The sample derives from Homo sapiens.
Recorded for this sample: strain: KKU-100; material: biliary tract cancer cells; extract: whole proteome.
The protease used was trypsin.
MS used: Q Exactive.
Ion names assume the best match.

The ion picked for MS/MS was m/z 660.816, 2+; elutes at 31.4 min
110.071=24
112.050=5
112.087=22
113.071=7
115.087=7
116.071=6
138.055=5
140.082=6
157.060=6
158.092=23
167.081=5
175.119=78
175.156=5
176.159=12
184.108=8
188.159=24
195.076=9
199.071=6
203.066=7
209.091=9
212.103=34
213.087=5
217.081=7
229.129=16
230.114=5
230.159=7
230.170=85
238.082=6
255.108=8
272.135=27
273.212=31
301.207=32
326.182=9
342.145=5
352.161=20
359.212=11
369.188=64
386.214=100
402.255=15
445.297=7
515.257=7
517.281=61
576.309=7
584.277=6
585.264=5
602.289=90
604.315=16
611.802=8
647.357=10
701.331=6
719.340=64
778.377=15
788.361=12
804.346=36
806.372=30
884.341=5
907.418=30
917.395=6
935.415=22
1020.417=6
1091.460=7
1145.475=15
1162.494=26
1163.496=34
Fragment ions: 112.087 [Imm-R-NH3]; 158.092 [y1-NH3]; 175.119 [y1]; 184.108 [internal PN-CO]; 199.071 [internal TD-H2O]; 203.066 [internal DS]; 212.103 [internal PN]; 217.081 [internal TD]; 230.170 [whole tag]; 272.135 [y2-NH3]; 273.212 [a1]; 301.207 [b1]; 369.188 [y3-NH3]; 386.214 [y3]; 402.255 [b2]; 515.257 [y4]; 517.281 [b3]; 584.277 [y5-H2O]; 585.264 [y5-NH3]; 602.289 [y5]; 604.315 [b4]; 701.331 [b5-H2O]; 719.340 [b5]; 778.377 [a6]; 788.361 [b6-H2O]; 804.346 [y7]; 806.372 [b6]; 907.418 [a7]; 935.415 [b7]; 1020.417 [y9]
Best hit: [+229.1629]-ATDSDSEPNR
Posterior probability: 99%
Runners-up: none close
PTMs: a TMT 6/10/11-plex tag on the N-terminus | Formula: C49[13C]4H86N15[15N]O23 | Monoisotopic mass: 1319.6156 Da | Cleavages seen: 8 of 9 | Neutral mass: 1319.617 Da | Residues the ladder does not order: P8-N9